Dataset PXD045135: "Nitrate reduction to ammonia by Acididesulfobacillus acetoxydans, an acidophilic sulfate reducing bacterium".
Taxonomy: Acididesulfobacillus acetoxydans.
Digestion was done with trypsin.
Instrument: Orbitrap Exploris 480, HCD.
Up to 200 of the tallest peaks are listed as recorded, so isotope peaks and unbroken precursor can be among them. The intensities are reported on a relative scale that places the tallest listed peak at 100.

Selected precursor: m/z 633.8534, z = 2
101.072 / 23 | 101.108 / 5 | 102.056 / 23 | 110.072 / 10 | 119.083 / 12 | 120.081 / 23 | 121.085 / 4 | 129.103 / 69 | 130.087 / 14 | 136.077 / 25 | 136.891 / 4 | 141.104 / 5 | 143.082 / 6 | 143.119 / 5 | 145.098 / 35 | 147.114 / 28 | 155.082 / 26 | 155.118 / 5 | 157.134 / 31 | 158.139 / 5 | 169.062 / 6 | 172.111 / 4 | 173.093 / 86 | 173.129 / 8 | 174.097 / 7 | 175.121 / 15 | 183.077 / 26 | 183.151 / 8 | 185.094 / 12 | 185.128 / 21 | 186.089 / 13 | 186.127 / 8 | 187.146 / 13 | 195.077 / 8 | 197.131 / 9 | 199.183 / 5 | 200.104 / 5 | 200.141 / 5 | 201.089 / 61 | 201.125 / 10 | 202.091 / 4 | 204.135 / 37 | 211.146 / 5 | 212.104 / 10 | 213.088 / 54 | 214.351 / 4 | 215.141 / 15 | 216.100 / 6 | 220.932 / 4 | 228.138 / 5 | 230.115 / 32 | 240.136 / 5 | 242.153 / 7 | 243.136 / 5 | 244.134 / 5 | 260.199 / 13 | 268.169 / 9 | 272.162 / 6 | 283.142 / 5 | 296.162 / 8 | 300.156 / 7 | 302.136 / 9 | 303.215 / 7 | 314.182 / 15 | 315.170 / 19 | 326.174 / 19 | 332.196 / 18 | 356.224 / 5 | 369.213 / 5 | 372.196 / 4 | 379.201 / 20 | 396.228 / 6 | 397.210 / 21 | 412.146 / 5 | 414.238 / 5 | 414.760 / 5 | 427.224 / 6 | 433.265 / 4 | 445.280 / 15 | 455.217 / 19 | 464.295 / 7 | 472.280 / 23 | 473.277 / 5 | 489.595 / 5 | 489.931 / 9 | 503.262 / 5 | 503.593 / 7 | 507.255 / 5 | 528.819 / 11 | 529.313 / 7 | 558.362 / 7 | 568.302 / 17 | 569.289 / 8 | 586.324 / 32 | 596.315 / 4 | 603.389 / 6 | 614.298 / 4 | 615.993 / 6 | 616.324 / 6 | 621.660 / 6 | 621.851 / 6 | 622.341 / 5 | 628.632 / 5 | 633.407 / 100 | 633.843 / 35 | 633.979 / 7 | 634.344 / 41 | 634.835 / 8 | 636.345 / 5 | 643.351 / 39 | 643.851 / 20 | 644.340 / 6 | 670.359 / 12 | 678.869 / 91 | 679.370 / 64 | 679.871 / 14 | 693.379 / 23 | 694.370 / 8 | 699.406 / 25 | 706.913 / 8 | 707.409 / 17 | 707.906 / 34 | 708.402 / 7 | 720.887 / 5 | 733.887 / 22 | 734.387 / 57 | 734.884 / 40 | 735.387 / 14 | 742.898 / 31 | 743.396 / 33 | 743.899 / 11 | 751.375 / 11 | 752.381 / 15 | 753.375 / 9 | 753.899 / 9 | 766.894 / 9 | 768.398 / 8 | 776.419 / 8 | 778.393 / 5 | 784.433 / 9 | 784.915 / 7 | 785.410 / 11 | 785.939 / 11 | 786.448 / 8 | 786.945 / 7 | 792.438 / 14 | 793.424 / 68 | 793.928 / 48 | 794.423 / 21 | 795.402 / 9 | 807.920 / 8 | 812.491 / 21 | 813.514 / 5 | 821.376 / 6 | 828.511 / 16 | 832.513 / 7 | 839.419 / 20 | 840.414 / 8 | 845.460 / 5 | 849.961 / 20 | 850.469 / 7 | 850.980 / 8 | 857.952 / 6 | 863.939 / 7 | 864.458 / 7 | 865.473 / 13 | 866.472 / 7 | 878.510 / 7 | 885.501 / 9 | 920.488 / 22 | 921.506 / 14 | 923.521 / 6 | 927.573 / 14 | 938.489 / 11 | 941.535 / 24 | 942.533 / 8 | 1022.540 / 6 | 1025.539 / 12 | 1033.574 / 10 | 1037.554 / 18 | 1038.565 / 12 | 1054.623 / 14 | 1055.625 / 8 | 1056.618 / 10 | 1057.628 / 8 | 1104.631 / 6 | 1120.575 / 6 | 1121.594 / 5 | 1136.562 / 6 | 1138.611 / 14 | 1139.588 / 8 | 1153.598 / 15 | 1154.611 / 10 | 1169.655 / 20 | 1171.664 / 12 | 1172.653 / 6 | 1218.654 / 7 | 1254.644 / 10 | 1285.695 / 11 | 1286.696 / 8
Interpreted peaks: y1 = 147.114, y2 = 260.199, y4 = 472.280, y5 = 586.324, y6 = 699.406, y7 = 812.491, y8 = 941.535, y9 = 1054.623, y10 = 1169.655, b2 = 213.088, b3 = 326.174, b4 = 455.217, b5 = 568.302, y1-H2O = 129.103, y1-NH3 = 130.087, y8-H2O = 923.521, b2-H2O = 195.077, a2 = 185.094, a4 = 427.224, imm K = 101.108, imm E = 102.056, y8 isotope = 942.533, y9 isotope = 1055.625
Best hit: PDIEILNPDLK
Chance of being right: 0.99
Calculated mass: 1265.6867 Da; Intensity explained: 16%; Bond coverage: 9 of 10; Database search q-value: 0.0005; Taxon: Acididesulfobacillus acetoxydans; Order taken from the database: P8-D9